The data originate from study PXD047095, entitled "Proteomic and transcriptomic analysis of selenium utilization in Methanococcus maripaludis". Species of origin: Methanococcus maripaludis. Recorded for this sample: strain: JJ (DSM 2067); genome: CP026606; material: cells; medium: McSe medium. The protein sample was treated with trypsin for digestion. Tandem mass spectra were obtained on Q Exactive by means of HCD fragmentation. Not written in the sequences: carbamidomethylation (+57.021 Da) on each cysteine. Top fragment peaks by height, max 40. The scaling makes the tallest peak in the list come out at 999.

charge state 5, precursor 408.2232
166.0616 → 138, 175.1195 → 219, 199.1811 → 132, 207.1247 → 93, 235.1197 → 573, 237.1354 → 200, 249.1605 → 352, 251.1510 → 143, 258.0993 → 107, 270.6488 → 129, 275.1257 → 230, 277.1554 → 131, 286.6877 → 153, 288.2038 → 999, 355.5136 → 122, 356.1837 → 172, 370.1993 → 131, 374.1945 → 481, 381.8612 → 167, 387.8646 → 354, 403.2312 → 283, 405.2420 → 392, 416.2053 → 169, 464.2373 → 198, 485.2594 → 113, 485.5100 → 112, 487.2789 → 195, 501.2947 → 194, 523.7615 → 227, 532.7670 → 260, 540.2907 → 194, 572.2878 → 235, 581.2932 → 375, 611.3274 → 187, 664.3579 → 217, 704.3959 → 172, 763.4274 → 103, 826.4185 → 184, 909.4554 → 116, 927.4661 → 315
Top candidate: VHHLIYLPHTSQAHDLR [secure]
Modifications: none
Calculated monoisotopic mass: 2036.0704 Da
Explained intensity: 80%
Cleavages seen: 14 of 16
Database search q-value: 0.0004
Measured neutral mass: 2036.080 Da
Order not shown by the fragments: V1-H2, I5-Y6
Explained peaks: y1 at 175.1195; internal PH-CO at 207.1247; internal PH at 235.1197; b2 at 237.1354; internal IY-CO at 249.1605; internal HL at 251.1510; y4²⁺ at 270.6488; internal HH at 275.1257; internal IY at 277.1554; y2 at 288.2038; y9³⁺ at 355.5136; b3-H2O at 356.1837; y6²⁺ at 370.1993; b3 at 374.1945; y10³⁺ at 387.8646; y3 at 403.2312; y8²⁺ at 464.2373; b4 at 487.2789; internal HHLI at 501.2947; y9-H2O²⁺ at 523.7615; y9²⁺ at 532.7670; y4 at 540.2907; y10-H2O²⁺ at 572.2878; y10²⁺ at 581.2932; y5 at 611.3274; b6 at 763.4274; y7 at 826.4185; y8-H2O at 909.4554; y8 at 927.4661